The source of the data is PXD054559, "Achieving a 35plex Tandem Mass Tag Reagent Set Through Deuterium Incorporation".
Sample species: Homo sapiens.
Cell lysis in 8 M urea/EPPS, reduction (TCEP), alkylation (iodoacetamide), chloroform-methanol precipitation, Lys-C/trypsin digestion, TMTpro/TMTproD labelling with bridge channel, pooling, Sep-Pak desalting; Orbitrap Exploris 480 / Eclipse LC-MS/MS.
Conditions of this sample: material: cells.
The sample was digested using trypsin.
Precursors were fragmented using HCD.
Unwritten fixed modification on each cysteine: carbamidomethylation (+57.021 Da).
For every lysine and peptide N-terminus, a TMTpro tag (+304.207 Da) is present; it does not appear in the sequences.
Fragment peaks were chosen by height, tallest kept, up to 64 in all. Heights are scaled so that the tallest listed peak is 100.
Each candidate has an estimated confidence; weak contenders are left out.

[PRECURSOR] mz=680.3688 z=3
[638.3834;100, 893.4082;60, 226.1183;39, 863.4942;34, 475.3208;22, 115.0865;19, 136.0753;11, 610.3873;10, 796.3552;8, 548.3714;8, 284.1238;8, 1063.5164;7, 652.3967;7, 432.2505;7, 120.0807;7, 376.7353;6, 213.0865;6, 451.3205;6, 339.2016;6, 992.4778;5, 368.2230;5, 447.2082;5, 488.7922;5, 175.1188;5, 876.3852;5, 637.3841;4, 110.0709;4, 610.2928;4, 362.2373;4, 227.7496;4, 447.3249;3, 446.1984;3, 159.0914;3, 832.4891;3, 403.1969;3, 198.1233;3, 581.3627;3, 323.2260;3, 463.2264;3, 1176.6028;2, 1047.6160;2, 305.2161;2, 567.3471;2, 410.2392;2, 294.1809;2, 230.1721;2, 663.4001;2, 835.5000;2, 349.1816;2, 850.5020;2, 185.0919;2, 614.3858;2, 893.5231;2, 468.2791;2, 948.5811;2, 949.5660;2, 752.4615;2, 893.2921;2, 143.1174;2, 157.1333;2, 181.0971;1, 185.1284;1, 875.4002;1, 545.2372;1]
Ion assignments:
- y1 +R, 175.1188
- y3 +SS, 349.1816
- y4 +N, 463.2264
- y5 +F, 610.2928
- y7 +DA, 796.3552
- y8 +P, 893.4082
- y8^2, 447.2082
- y9 +V, 992.4778
- y10 +A, 1063.5164
- y11 +L, 1176.6028
- b1 +G, 362.2373
- b2 +L, 475.3208
- b3 +Y, 638.3834
- b5 +PQ, 863.4942
- b7 +LA, 1047.6160
- y4-NH3, 446.1984
- y8-H2O, 875.4002
- y8-NH3, 876.3852
- a2, 447.3249
- a3, 610.3873
- a5, 835.5000
- int. LA-CO, 157.1333
- int. PD-CO, 185.0919
- int. LA, 185.1284
- int. PQ-CO, 198.1233
- int. PD, 213.0865
- int. PQ, 226.1183
- int. PDA, 284.1238
- int. PQL, 339.2016
- int. PQLA, 410.2392
- int. PDAFN, 545.2372
- F immonium, 120.0807
- Y immonium, 136.0753
- whole tag, 305.2161
Leading candidate: GLYPQLAVPDAFNSSR
Reliability: high, 99%
Other possibilities: none in contention
Calculated mass: 2038.0808 Da; Share of listed intensity explained: 77%; Backbone bonds with an ion: 12 of 15; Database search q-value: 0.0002; Taxon: Homo sapiens